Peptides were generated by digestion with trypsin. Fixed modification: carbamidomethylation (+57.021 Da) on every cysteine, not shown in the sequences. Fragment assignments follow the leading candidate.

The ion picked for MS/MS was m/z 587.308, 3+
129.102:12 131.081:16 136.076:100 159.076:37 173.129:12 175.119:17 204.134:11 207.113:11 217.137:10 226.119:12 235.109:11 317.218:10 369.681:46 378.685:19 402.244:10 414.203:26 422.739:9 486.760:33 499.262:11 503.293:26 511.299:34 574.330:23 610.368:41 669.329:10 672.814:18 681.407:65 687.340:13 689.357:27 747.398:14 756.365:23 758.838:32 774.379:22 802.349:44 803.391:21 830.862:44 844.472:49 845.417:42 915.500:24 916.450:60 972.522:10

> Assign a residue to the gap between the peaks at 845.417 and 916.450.
Difference 71.033, in line with alanine (A) (residue mass 71.037).

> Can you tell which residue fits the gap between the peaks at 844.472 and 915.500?
They sit 71.028 apart, and that matches alanine (A) (residue mass 71.037).

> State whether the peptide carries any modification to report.
No modifications to list.

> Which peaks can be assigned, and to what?
136.076 = immonium Y | 681.407 = y7 | 916.450 = b10 | 844.472 = y8 | 845.417 = b9 | 610.368 = y6 | 159.076 = SA internal | 511.299 = y5 | 414.203 = b9-H2O(2+) | 915.500 = y9 | 756.365 = b8-H2O | 774.379 = b8 | 378.685 = b8-H2O(2+) | 131.081 = SA-CO internal | 687.340 = b7 | 129.102 = y1-H2O | 207.113 = AY-CO internal | 235.109 = AY internal | 499.262 = b5 | 204.134 = y2 | 317.218 = y3 | 669.329 = b7-H2O | 422.739 = y8(2+)

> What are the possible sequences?
RGDIGSTSAAYAVGHLGK
Est. probability: 99%

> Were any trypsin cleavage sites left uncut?
1 missed: after R1.